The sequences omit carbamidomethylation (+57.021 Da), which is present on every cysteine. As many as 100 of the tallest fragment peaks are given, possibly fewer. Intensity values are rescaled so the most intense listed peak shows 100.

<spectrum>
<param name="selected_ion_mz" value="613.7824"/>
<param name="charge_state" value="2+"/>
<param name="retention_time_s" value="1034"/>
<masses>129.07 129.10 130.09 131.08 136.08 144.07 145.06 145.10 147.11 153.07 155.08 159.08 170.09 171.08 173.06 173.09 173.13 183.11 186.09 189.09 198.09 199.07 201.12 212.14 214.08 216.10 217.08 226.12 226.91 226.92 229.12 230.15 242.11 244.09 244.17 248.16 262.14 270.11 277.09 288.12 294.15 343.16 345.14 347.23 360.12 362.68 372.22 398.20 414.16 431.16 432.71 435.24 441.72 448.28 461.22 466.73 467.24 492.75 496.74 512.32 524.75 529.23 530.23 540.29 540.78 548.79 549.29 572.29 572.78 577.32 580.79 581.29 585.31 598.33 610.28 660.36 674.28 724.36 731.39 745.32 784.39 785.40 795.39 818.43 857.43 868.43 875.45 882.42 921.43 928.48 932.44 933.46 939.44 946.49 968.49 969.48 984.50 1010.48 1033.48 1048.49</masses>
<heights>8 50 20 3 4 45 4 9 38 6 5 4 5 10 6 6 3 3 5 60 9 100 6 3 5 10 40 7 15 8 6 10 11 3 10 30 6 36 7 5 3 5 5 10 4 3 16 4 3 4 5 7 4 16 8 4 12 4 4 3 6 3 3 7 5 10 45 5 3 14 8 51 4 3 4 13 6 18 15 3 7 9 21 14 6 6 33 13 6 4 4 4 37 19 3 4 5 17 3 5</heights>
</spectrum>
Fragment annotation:
ion	m/z
y1	147.11
y2	248.16
y3	347.23
y4	448.28
y5	577.32
y6	724.36
y6^2	362.68
y7	795.39
y7^2	398.20
y8	882.42
y8^2	441.72
y9	939.44
y10	1010.48
b2	217.08
b3	288.12
b4	345.14
y1-18	129.10
y1-17	130.09
y2-18	230.15
y6-64	660.36
y7-64	731.39
y8-64	818.43
y8-18^2	432.71
y9-64	875.45
y9-18	921.43
y9-18^2	461.22
y10-64	946.49
y10-18^2	496.74
b2-18	199.07
b3-18	270.11
b5-18	414.16
a2	189.09
AG internal	129.07
SA-28 internal	131.08
GS internal	145.06
TA-28 internal	145.10
TA-18 internal	155.08
SA internal	159.08
TA internal	173.09
TV-28 internal	173.13
TV-18 internal	183.11
AGS-18 internal	198.09
TV internal	201.12
AGS internal	216.10
M[Oxidation]E internal	277.09
Proposed sequence: DTAGSAM[Oxidation]ETVTK (0.99)
Mods: oxidation on M7
Formula: C48H83N13O22S
Monoisotopic mass: 1225.5496 Da
Cleavages seen: 10 of 11
Specificity: one end was not made by the enzyme
Residues the ladder does not order: D1-T2

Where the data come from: The sample was obtained from Doryteuthis pealeii. Digest: trypsin. These are HCD spectra acquired on Orbitrap Exploris 480.